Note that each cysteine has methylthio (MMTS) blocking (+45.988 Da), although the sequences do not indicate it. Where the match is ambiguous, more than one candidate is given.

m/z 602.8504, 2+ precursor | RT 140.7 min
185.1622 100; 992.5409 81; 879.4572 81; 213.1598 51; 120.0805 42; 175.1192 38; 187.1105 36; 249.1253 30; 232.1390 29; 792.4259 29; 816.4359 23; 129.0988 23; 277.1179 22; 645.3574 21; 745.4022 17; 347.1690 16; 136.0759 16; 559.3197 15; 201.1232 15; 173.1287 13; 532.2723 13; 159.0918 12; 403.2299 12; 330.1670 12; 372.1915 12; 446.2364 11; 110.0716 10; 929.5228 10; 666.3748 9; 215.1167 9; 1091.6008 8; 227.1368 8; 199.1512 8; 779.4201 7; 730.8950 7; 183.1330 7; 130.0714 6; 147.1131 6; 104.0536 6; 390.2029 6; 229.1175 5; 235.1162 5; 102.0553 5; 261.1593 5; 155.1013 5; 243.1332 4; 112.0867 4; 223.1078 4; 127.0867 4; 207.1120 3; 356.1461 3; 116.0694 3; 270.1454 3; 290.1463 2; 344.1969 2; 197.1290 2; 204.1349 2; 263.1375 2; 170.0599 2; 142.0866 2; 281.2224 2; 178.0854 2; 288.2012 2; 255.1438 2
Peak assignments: 175.1192 -> y1 | 290.1463 -> y2 | 403.2299 -> y3 | 532.2723 -> y4 | 645.3574 -> y5 | 792.4259 -> y6 | 879.4572 -> y7 | 992.5409 -> y8 | 1091.6008 -> y9 | 213.1598 -> b2 | 185.1622 -> a2 | 173.1287 -> internal IS-CO | 201.1232 -> internal IS | 229.1175 -> internal LD | 243.1332 -> internal LE | 261.1593 -> internal FL | 372.1915 -> internal FLE-H2O | 390.2029 -> internal FLE | 102.0553 -> imm. E | 112.0867 -> imm. R-NH3 | 120.0805 -> imm. F
Interpretation: LVISFLELDR 0.99
Molecular formula: C56H93N13O16; Monoisotopic mass: 1203.6863 Da; Error: -0.1 ppm; Intensity explained: 57%; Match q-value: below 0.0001; Protein match: Essential for reactive oxygen species protein (CYBC1, A0A8V1AM90); Location: 156-165; Organism: Gallus gallus; Residues the ladder does not order: none

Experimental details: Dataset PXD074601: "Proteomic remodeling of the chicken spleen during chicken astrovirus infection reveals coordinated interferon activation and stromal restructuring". The sample under study is from Gallus gallus. Sample conditions: strain: specific-pathogen-free White Leghorn; material: spleen; time: 4 days post-infection. enzyme=trypsin. Which instrument? Q Exactive.